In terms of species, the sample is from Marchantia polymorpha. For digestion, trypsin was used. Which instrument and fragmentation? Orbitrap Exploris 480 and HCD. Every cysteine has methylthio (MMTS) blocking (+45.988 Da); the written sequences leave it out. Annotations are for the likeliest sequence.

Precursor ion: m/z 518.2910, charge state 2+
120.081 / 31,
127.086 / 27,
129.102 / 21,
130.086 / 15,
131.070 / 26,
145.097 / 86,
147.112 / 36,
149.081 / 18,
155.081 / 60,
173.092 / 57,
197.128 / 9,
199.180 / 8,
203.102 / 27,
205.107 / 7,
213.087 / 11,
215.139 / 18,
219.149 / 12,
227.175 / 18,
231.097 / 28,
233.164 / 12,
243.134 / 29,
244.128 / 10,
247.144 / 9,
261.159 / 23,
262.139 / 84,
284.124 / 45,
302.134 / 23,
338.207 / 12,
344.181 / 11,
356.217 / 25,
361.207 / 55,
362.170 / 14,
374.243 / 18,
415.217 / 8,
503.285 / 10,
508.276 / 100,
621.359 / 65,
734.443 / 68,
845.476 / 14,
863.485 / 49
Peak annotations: 147.112 y1, 262.139 y2, 361.207 y3, 508.276 y4, 621.359 y5, 734.443 y6, 863.485 y7, 173.092 b2, 302.134 b3, 415.217 b4, 129.102 y1-H2O, 130.086 y1-NH3, 244.128 y2-H2O, 344.181 y3-NH3, 845.476 y7-H2O, 155.081 b2-H2O, 284.124 b3-H2O, 145.097 a2, 199.180 int(LI-CO), 203.102 int(TE-CO), 213.087 int(TE-H2O), 215.139 int(EL-CO), 219.149 int(FV-CO), 227.175 int(LI), 231.097 int(TE), 233.164 int(IF-CO), 243.134 int(EL), 247.144 int(FV), 261.159 int(IF), 338.207 int(ELI-H2O), 356.217 int(ELI), 362.170 int(FVD), 374.243 int(LIF), 503.285 int(ELIF), 120.081 F immonium
Suggested sequence: ATELIFVDK (very high, 99%)
Modifications: none; Formula: C48H78N10O15; Precursor error: +2.5 ppm; Share of listed intensity explained: 93%; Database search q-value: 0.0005; From protein: Uncharacterized protein (AXG93_399s1250, A0A176WL04); Position in protein: 1529-1537